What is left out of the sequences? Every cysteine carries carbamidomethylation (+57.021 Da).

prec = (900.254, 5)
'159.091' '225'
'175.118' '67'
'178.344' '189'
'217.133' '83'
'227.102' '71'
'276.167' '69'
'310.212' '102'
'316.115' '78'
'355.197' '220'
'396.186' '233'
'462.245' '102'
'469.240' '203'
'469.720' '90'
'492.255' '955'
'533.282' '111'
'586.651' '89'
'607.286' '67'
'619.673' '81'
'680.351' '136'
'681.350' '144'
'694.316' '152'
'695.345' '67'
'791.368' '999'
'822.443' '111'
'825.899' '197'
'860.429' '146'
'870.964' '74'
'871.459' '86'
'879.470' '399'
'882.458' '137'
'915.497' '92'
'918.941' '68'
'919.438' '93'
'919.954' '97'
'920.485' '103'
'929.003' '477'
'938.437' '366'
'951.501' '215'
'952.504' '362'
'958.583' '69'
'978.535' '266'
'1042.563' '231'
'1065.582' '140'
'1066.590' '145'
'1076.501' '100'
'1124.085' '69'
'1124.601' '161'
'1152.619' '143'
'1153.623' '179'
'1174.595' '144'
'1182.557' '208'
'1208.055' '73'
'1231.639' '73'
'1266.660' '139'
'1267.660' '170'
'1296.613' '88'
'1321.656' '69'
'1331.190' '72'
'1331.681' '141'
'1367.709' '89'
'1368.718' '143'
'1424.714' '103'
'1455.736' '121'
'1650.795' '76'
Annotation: 175.12 -> y1; 492.26 -> y4; 607.29 -> y5; 694.32 -> y6; 791.37 -> y7; 396.19 -> y7++; 938.44 -> y8; 469.72 -> y8++; 1182.56 -> y10; 1296.61 -> y11; 1424.71 -> y12; 1650.80 -> y14; 825.90 -> y14++; 918.94 -> y15++; 1076.50 -> y18++; 310.21 -> b3; 958.58 -> b9; 822.44 -> b15++; 879.47 -> b16++; 586.65 -> b16+++; 929.00 -> b17++; 619.67 -> b17+++; 978.54 -> b18++; 1042.56 -> b19++; 1124.09 -> b20++; 1331.19 -> b24++; 870.96 -> b16-NH3++; 920.49 -> b17-NH3++; 227.10 -> internal PE; 316.12 -> internal DEA; 355.20 -> internal PEK; 469.24 -> internal PEKN; 159.09 -> imm(W); 871.46 -> b16-NH3++ M+1; 919.44 -> y15++ M+1; 1331.68 -> b24++ M+1
Hits: {"IPVLVHNGKPVCESLNVVQYVDEAWPEKNPFFPSDPYGR": "very high"}
Calculated monoisotopic mass: 4496.2263 Da; Intensity explained: 65%; Cleavages seen: 20 of 38; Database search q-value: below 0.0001; Protein's organism: Arabidopsis thaliana; Neutral mass: 4496.234 Da; Order not fixed by the main ion series: I1-V3, L4-K9, P10-L15, D22-A24, P26-E27, P30-F31, P36-G38
Likely interfering peptide: GGETSTNSIASIFAWTR, 2+, precursor 899.44. Ions: 276.17 -> y2; 462.25 -> y3; 533.28 -> y4; 680.35 -> y5; 951.50 -> y8

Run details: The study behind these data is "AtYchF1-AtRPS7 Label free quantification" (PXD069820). Sample origin: Arabidopsis thaliana. Conditions of this sample: material: whole seedlings; time: 11 days old. Peptides were generated by digestion with trypsin. Note that the data were acquired on Orbitrap Fusion Lumos with HCD fragmentation.